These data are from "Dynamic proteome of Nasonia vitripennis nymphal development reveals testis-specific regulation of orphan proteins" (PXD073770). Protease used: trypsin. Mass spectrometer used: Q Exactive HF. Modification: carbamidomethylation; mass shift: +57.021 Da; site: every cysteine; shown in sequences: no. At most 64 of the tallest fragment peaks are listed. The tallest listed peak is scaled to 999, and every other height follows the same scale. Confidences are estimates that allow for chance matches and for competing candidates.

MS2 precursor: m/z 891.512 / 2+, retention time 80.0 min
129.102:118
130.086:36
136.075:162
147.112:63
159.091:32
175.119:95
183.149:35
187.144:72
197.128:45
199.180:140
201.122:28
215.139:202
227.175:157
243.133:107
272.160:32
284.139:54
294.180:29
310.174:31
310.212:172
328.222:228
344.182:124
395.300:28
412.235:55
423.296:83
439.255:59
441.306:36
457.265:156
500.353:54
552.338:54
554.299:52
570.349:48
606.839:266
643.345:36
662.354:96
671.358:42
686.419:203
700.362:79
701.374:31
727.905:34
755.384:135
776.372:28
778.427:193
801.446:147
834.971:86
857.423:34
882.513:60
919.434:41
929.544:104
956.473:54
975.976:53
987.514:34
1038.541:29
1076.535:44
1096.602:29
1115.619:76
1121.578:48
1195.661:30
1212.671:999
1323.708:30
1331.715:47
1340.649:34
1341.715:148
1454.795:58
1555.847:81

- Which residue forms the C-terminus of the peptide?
  That is arginine (R).

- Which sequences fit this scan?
  ILTLEPWKDGEVLLR (prob. 0.99)

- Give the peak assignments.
  - 159.091: imm W
- 175.119: y1+
- 187.144: internal-LT-CO
- 197.128: internal-LT-H2O
- 199.180: a2+
- 215.139: internal-LT
- 227.175: b2+
- 243.133: internal-LE
- 284.139: internal-PW
- 310.212: b3-H2O+
- 328.222: b3+
- 344.182: internal-TLE
- 412.235: internal-PWK
- 423.296: b4-H2O+
- 441.306: b4+
- 457.265: internal-LTLE
- 500.353: y4+
- 552.338: b5-H2O+
- 570.349: b5+
- 606.839: y10++
- 662.354: y11-H2O++
- 671.358: y11++
- 686.419: y6+
- 727.905: y12++
- 778.427: y13++
- 801.446: y7+
- 834.971: y14++
- 882.513: prec-H2O++
- 929.544: y8+
- 1096.602: b9+
- 1115.619: y9+
- 1212.671: y10+
- 1323.708: y11-H2O+
- 1341.715: y11+
- 1454.795: y12+
- 1555.847: y13+

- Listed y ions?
  y1, y4, y6, y7, y8, y9, y10, y11, y12, y13 and y14.

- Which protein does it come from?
  Alpha-mannosidase (A0A7M7GHV9), residues 893 to 907 (not unique: other genes encoding it, 1).

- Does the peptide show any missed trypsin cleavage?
  It contains 1, located after K8.